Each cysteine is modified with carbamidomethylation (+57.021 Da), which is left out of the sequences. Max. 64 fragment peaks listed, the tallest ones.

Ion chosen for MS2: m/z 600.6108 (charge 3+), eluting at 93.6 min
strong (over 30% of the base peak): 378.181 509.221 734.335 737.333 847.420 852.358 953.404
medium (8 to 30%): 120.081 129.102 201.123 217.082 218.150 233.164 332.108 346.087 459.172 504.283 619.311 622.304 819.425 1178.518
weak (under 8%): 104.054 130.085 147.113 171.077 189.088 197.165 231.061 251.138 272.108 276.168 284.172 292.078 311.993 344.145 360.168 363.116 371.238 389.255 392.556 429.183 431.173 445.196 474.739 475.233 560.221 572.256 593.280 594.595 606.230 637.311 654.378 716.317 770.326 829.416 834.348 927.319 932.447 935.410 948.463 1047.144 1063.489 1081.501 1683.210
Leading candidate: KFLDDDITDDIMCAK - 99%
Molecular formula: C76H122N18O28S2; Mass error: -0.6 ppm; Matched intensity: 88%; Bonds covered: 13 of 14; Protein's organism: Homo sapiens
Identified fragments: 147.113 (y1), 218.150 (y2), 378.181 (y3), 509.221 (y4), 622.304 (y5), 737.333 (y6), 852.358 (y7), 953.404 (y8), 276.168 (b2), 389.255 (b3), 504.283 (b4), 619.311 (b5), 734.335 (b6), 847.420 (b7), 948.463 (b8), 474.739 (b8^2), 1063.489 (b9), 1178.518 (b10), 129.102 (y1-H2O), 130.085 (y1-NH3), 201.123 (y2-NH3), 360.168 (y6-H2O^2), 834.348 (y7-H2O), 371.238 (b3-H2O), 716.317 (b6-H2O), 829.416 (b7-H2O), 819.425 (a7), 189.088 (TD-CO internal), 217.082 (TD internal), 231.061 (DD internal), 292.078 (MC internal), 332.108 (TDD internal), 344.145 (LDD internal), 346.087 (DDD internal), 363.116 (MCA internal), 459.172 (LDDD internal), 104.054 (immonium M), 120.081 (immonium F)

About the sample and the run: Sample from Homo sapiens. Note that fragmentation was by HCD.